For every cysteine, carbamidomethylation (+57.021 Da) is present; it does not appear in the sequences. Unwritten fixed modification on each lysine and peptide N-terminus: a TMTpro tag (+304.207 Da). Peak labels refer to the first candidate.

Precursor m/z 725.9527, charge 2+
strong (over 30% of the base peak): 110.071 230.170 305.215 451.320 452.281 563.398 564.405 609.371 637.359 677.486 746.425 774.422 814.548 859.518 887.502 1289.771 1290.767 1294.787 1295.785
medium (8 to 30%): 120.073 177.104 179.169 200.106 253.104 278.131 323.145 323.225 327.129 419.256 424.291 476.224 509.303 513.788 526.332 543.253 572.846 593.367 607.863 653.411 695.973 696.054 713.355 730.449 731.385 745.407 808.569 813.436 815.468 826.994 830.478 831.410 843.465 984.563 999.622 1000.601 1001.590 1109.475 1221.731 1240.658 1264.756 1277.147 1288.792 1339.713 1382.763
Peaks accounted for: 110.071 is immonium H, 305.215 is cleaved tag, 323.145 is internal-GQH, 424.291 is a1, 451.320 is y1, 452.281 is b1, 509.303 is b2, 564.405 is y2, 609.371 is a3, 637.359 is b3, 677.486 is y3, 746.425 is a4, 774.422 is b4, 814.548 is y4, 887.502 is b5, 999.622 is y6, 1000.601 is b6
Proposed sequence: FGQHLIK
P(correct): 0.99
Lower-ranked matches: none close
Molecular formula: C56[13C]14H113N13[15N]4O15
Calculated monoisotopic mass: 1449.8953 Da
Backbone bonds with an ion: 6 of 6
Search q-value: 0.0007
From protein: Bis(5'-adenosyl)-triphosphatase (FHIT, P49789)
Residues: 5-11
Measured neutral mass: 1449.891 Da
Order not fixed by the main ion series: none

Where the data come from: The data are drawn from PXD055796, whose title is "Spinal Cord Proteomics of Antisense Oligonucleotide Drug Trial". The analysed material came from Homo sapiens. Enzymatic digestion was performed using trypsin. The mass spectrometer used was Orbitrap Astral, with HCD as the fragmentation method.